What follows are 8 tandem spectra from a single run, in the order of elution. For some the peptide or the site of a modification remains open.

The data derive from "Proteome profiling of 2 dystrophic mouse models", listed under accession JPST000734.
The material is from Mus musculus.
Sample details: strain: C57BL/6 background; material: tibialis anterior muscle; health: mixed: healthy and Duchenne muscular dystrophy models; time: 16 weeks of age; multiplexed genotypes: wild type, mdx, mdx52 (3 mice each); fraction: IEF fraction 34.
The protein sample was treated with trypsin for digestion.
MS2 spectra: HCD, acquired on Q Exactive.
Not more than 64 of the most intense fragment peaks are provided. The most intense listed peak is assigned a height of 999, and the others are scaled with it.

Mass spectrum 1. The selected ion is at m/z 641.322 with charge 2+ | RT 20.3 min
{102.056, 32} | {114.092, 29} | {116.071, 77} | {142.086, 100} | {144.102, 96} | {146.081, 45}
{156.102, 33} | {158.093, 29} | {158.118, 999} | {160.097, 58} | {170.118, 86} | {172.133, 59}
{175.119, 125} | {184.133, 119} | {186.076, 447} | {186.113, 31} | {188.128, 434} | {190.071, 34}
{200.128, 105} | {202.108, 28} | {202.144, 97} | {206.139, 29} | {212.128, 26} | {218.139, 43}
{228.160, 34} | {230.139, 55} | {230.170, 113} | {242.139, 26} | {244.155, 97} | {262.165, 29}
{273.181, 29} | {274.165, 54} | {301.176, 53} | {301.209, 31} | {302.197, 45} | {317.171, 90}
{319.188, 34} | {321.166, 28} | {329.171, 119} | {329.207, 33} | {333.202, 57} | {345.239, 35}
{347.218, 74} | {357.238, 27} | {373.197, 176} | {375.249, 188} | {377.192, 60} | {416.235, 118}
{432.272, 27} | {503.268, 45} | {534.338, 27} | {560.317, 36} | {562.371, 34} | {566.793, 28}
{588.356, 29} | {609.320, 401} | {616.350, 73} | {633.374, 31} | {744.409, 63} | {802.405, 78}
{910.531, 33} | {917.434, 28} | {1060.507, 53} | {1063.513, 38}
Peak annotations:
175.119 y1
301.209 b1
416.235 b2
503.268 b3
616.350 b4
744.409 b5
158.093 y1-NH3
802.405 y7-CH4SO
917.434 y8-CH4SO
588.356 a4
609.320 parent-CH4SO(2+)
102.056 imm(E)
230.170 intact tag
Best candidate: [TMT6plex]-AN[Deamidated]SLQM[Oxidation]SER, likely, 65%; or anything else, long shot, 35%

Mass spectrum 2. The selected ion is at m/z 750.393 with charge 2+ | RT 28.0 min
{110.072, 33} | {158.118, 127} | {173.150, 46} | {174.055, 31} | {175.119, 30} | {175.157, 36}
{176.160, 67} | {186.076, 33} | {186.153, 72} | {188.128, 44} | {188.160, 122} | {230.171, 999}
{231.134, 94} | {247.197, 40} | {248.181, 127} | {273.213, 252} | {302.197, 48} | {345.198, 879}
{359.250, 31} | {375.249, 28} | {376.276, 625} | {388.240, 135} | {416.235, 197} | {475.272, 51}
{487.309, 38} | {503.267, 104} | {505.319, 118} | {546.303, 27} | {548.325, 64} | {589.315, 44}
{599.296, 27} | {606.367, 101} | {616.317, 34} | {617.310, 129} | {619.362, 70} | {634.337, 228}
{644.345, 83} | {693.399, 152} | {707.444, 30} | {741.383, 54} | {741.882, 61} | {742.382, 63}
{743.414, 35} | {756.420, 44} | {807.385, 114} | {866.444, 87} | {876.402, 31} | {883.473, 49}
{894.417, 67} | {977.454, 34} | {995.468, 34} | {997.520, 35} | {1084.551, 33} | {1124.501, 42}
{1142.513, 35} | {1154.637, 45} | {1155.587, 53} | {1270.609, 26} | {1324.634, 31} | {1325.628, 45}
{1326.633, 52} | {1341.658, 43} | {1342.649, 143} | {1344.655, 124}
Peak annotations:
376.276 y1
505.319 y2
606.367 y3
693.399 y4
883.473 y5
997.520 y6
1084.551 y7
1155.587 y8
345.198 b1
416.235 b2
503.267 b3
617.310 b4
807.385 b5
894.417 b6
995.468 b7
1124.501 b8
359.250 y1-NH3
487.309 y2-H2O
866.444 y5-NH3
599.296 b4-H2O
876.402 b6-H2O
977.454 b7-H2O
388.240 a2
475.272 a3
589.315 a4
741.383 parent-H2O(2+)
741.882 parent-NH3(2+)
230.171 intact tag
742.382 parent-NH3(2+)+i
Best candidate: [TMT6plex]-DASNW[Trp->Kynurenin]STEK[TMT6plex], very likely, 90%
Modifications: a TMT 6/10/11-plex tag on the N-terminus, oxidation to kynurenine on W5 and a TMT 6/10/11-plex tag on K9
Backbone bonds with an ion: 8 of 8

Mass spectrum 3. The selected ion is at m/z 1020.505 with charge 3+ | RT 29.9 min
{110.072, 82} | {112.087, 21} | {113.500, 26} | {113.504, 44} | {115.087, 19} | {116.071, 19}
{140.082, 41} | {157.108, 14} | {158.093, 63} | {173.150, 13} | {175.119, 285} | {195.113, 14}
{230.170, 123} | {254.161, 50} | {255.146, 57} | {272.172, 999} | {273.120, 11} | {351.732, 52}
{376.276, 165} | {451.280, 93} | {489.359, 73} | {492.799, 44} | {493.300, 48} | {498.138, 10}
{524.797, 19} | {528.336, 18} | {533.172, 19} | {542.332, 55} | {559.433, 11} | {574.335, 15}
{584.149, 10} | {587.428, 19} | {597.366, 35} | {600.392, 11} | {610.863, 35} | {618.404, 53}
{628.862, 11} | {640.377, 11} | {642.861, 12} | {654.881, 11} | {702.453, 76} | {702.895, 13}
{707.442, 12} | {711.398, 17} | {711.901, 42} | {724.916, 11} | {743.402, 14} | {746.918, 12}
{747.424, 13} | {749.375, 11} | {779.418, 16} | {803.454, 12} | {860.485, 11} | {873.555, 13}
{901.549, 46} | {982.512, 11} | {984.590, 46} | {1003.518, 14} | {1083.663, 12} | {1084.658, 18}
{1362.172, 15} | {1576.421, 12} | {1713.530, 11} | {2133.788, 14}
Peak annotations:
175.119 y1
272.172 y2
587.428 b1
702.453 b2
351.732 b2(2+)
901.549 b4
451.280 b4(2+)
524.797 b5(2+)
574.335 b6(2+)
642.861 b7(2+)
743.402 b9(2+)
157.108 y1-H2O
158.093 y1-NH3
254.161 y2-H2O
255.146 y2-NH3
984.590 b5-CH4SO
1083.663 b6-CH4SO
559.433 a1
873.555 a4
273.120 internal SNA
110.072 imm(H)
112.087 imm(R-NH3)
230.170 intact tag
1084.658 b6-CH4SO+i
Best candidate: [TMT6plex]-K[TMT6plex]DAQM[Oxidation]VHSNALNEDTQDELGDPR picked at isotope +2, very likely, 85%; or anything else, long shot, 15%
Modifications: a TMT 6/10/11-plex tag on the N-terminus, a TMT 6/10/11-plex tag on K1 and oxidation on M5
Backbone bonds with an ion: 9 of 22

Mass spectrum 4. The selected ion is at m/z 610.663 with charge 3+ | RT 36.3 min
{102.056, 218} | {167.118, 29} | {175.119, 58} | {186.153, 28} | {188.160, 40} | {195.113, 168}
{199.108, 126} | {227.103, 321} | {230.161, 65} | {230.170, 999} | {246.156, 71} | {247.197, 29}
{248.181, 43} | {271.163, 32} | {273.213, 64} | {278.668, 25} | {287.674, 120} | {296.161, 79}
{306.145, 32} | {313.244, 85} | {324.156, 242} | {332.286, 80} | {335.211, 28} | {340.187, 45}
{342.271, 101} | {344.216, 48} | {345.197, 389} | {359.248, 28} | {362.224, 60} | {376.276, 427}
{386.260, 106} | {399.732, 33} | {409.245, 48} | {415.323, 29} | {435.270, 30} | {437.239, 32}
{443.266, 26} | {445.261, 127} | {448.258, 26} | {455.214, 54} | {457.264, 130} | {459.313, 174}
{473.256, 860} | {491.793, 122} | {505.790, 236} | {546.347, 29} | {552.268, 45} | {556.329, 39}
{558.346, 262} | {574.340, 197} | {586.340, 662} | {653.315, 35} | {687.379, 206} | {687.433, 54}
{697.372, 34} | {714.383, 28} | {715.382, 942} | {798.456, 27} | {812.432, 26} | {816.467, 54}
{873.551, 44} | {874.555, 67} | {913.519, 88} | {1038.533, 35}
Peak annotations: nothing assigned
Best candidate: unknown

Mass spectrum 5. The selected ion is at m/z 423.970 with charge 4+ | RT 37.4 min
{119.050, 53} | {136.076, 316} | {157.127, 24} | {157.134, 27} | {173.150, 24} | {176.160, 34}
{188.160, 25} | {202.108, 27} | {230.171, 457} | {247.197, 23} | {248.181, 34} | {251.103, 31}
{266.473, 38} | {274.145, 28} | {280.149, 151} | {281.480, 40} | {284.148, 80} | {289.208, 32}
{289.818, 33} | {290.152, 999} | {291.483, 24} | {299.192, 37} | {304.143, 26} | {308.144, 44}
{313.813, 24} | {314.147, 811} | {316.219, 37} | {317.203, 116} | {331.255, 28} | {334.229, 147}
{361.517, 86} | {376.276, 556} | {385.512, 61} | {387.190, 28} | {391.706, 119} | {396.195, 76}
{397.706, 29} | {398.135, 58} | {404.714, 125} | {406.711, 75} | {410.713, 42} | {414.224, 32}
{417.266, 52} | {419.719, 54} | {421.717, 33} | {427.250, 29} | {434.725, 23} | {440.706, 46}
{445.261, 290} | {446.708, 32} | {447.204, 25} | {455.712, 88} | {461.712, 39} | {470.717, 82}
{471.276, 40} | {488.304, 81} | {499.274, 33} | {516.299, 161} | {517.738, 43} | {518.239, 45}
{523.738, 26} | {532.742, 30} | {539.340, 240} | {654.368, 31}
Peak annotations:
376.276 y1
539.340 y2
396.195 y4(2+)
532.742 y7(2+)
317.203 b1
445.261 b2
516.299 b3
387.190 y4-H2O(2+)
523.738 y7-H2O(2+)
427.250 b2-H2O
499.274 b3-NH3
289.208 a1
417.266 a2
488.304 a3
136.076 imm(Y)
230.171 intact tag
Best candidate: [TMT6plex]-SQAIASDVDYK[TMT6plex] with a calcium ion in place of two protons (+37.947 Da); the site is not settled, very likely, 90%

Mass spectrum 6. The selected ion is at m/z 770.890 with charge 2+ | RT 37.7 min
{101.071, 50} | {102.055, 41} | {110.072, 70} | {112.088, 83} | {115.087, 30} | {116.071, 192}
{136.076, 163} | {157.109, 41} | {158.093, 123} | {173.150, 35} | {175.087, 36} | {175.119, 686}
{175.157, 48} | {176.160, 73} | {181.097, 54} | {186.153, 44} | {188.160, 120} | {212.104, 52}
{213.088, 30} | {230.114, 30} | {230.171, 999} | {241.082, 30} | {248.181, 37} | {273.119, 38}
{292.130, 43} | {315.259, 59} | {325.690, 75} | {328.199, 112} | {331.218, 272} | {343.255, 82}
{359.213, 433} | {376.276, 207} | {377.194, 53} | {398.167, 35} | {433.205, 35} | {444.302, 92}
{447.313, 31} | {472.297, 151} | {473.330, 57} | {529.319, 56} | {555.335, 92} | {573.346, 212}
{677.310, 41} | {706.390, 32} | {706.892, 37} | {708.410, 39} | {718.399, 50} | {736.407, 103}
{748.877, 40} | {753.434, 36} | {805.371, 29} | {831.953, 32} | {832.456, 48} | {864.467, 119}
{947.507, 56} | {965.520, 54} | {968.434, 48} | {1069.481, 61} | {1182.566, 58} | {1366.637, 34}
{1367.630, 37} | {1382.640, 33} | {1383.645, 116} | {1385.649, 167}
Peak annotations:
175.119 y1
433.205 y3
677.310 y5
805.371 y6
968.434 y7
1069.481 y8
1182.566 y9
359.213 b1
472.297 b2
573.346 b3
736.407 b4
864.467 b5
965.520 b6
157.109 y1-H2O
158.093 y1-NH3
273.119 y2-NH3
555.335 b3-H2O
718.399 b4-H2O
947.507 b6-H2O
331.218 a1
444.302 a2
708.410 a4
212.104 internal QT-H2O
230.114 internal QT
292.130 internal YQ
101.071 imm(Q)
102.055 imm(E)
112.088 imm(R-NH3)
136.076 imm(Y)
230.171 intact tag
Best candidate: [TMT6plex]-ELTYQTE[Methyl]E[Methyl]DR, very likely, 90%
Modifications: a TMT 6/10/11-plex tag on the N-terminus, methylation on E7 and methylation on E8
Backbone bonds with an ion: 8 of 9

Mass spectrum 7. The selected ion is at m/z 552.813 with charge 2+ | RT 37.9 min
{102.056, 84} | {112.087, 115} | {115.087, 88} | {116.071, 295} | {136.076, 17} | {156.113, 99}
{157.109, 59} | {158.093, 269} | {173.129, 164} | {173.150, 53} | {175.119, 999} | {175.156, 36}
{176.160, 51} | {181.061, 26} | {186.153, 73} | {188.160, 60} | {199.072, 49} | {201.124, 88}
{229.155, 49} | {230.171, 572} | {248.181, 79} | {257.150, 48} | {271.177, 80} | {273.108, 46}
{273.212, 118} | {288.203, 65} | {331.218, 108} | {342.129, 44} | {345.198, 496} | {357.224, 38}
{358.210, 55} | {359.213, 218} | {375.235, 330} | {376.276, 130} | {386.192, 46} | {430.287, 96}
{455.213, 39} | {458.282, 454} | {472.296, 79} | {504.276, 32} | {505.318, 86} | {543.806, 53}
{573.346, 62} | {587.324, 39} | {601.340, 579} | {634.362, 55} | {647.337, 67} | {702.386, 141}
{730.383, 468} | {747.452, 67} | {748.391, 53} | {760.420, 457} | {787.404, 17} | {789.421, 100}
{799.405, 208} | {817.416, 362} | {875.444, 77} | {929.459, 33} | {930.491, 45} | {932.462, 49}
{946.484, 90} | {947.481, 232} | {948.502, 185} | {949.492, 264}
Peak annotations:
175.119 y1
288.203 y2
375.235 y3
504.276 y4
647.337 y5
760.420 y6
345.198 b1
458.282 b2
601.340 b3
730.383 b4
817.416 b5
930.491 b6
157.109 y1-H2O
158.093 y1-NH3
271.177 y2-NH3
357.224 y3-H2O
358.210 y3-NH3
799.405 b5-H2O
430.287 a2
573.346 a3
702.386 a4
789.421 a5
543.806 parent-H2O(2+)
173.129 internal SI-CO
201.124 internal SI
229.155 internal LE[Methyl]-CO
257.150 internal LE[Methyl]
273.108 internal E[Methyl]E
386.192 internal LE[Methyl]E
102.056 imm(E)
112.087 imm(R-NH3)
230.171 intact tag
Best candidate: [TMT6plex]-DLE[Methyl]ESIR, very likely, 90%
Modifications: a TMT 6/10/11-plex tag on the N-terminus and methylation on E3
Backbone bonds with an ion: 6 of 6

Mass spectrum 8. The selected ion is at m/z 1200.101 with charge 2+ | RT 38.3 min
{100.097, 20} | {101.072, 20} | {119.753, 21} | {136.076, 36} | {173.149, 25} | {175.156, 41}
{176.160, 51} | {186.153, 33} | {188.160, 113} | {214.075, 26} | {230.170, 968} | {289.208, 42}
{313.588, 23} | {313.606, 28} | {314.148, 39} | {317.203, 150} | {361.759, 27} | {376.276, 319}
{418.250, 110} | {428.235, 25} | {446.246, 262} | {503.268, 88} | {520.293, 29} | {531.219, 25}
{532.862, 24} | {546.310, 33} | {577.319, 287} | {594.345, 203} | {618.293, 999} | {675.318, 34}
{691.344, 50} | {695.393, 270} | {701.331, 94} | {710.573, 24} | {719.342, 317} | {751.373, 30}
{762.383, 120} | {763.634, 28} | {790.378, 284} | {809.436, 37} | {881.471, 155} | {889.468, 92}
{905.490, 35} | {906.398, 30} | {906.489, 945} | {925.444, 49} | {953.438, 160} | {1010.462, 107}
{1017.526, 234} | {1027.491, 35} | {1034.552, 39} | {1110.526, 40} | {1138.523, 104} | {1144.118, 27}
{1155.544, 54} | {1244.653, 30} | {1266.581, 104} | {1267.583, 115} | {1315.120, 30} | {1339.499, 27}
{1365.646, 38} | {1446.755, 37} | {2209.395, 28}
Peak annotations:
376.276 y1
594.345 y2
695.393 y3
809.436 y4
906.489 y5
1034.552 y6
1446.755 y10
317.203 b1
446.246 b2
503.268 b3
618.293 b4
719.342 b5
790.378 b6
953.438 b7
1010.462 b8
1138.523 b9
1266.581 b10
1365.646 b11
577.319 y2-NH3
889.468 y5-NH3
1017.526 y6-NH3
1244.653 y8-NH3
428.235 b2-H2O
701.331 b5-H2O
289.208 a1
418.250 a2
691.344 a5
762.383 a6
925.444 a7
1110.526 a9
314.148 internal GQQ
531.219 internal PNTW[Dioxidation]
101.072 imm(Q)
136.076 imm(Y)
230.170 intact tag
1267.583 b10+i
Best candidate: [TMT6plex]-SEGDTAYGQQVQPNTW[Dioxidation]K[TMT6plex], very likely, 90%
Modifications: a TMT 6/10/11-plex tag on the N-terminus, dioxidation on W16 and a TMT 6/10/11-plex tag on K17
Backbone bonds with an ion: 16 of 16